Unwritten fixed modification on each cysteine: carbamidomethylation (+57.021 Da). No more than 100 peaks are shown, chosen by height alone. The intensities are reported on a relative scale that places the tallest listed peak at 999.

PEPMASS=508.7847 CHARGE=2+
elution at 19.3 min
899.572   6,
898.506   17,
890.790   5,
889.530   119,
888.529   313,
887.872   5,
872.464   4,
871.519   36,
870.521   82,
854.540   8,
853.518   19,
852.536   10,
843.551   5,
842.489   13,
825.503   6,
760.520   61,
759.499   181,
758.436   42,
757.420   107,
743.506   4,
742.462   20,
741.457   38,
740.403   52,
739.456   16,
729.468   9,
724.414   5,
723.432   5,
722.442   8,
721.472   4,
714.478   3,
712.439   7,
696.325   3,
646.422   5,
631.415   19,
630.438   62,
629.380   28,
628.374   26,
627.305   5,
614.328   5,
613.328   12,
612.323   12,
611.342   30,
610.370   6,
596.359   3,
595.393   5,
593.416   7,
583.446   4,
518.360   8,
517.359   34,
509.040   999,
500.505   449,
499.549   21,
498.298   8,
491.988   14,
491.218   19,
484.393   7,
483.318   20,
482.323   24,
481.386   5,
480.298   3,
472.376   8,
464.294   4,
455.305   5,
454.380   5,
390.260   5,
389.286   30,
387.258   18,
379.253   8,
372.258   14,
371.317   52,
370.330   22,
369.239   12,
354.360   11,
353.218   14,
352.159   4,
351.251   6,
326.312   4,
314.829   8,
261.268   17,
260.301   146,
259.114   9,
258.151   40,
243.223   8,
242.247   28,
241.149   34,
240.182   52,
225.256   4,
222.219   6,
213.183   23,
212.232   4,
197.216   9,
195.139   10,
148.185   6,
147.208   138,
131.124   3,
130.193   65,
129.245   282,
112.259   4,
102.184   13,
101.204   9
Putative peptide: KEELQELK
Match confidence: 60%
Measured neutral mass: 1015.555 Da
Peak annotations: -

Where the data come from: Recorded for this sample: run type: standard. The technique used to fragment the peptides was HCD. The sample consists of synthetic peptides.